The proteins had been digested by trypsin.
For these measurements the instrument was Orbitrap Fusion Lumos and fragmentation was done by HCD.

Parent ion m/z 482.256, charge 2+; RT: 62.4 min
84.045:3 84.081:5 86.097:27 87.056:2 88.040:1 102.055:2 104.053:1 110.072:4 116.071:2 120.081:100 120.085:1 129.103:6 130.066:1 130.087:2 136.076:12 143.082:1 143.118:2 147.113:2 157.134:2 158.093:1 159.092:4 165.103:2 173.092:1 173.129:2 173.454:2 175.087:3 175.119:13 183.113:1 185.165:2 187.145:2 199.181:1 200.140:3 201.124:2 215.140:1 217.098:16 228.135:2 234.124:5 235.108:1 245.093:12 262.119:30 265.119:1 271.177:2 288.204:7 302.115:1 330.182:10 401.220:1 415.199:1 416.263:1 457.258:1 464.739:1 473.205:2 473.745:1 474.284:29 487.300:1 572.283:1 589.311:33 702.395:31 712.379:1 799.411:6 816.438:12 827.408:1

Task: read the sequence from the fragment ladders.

The precursor ion at m/z 482.256 carries charge 2+, so its neutral mass is 962.497 Da.

y ions in order from the C-terminus, measured from water plus a proton (19.018):
y1 175.119: +156.101 = R
y2 288.204: +113.085 = L/I
y3 474.284: +186.080 = W
y4 589.311: +115.027 = D
y5 702.395: +113.084 = L/I
y6 816.438: +114.043 = N
MH+ minus the last y ion: 147.07 = F

The matched sequence, FNIDWLR, has a theoretical mass of 962.497 Da. Caveat: nothing in these steps tells L from I.

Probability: 99%
Assignments:
y1: 175.12
y2: 288.20
y3: 474.28
y4: 589.31
y5: 702.40
y6: 816.44
b2: 262.12
y1-NH3: 158.09
y2-NH3: 271.18
y3-NH3: 457.26
y4-NH3: 572.28
y6-NH3: 799.41
b2-NH3: 245.09
b4-NH3: 473.21
a2: 234.12
p-NH3++: 473.75
internal-NI-CO: 200.14
internal-NI: 228.14
internal-DW: 302.12
internal-IDW: 415.20
immonium L/I: 86.10
immonium N: 87.06
immonium D: 88.04
immonium F: 120.08
immonium W: 159.09